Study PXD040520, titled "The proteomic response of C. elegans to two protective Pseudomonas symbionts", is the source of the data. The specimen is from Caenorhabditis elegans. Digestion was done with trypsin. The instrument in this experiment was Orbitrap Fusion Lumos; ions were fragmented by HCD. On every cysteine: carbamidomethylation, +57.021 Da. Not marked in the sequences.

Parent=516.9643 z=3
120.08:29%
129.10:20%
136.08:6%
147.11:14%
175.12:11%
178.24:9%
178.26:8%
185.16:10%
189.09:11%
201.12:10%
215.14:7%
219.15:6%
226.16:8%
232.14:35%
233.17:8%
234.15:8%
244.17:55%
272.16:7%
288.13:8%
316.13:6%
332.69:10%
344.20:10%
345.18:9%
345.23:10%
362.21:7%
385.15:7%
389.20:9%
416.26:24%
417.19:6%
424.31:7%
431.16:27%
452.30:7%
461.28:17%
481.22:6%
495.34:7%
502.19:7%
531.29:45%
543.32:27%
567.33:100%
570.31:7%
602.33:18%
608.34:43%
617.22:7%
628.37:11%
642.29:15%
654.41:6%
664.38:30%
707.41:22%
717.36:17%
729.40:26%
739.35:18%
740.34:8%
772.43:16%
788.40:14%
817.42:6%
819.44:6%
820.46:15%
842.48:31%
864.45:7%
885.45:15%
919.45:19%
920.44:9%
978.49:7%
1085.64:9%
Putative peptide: TSFKPPALVFVQSK (high)
Formula: C74H117N17O19; Theoretical neutral mass: 1547.8712 Da; Matched intensity: 28%; Backbone bonds with an ion: 9 of 13; Protein: Probable ATP-dependent RNA helicase DDX52 (ddx-52, Q21736); Position in protein: 370-383; Neutral mass: 1547.871 Da; Residues whose order the peaks leave open: T1-S2, F3-K4, P5-A7
Fragment matches:
120.08 → immonium F
129.10 → y1-18
147.11 → y1
189.09 → b2
234.15 → y2
344.20 → y3-18
345.18 → y3-17
362.21 → y3
461.28 → y4
543.32 → y10^2+
608.34 → y5
707.41 → y6
729.40 → b7
842.48 → b8
1085.64 → y10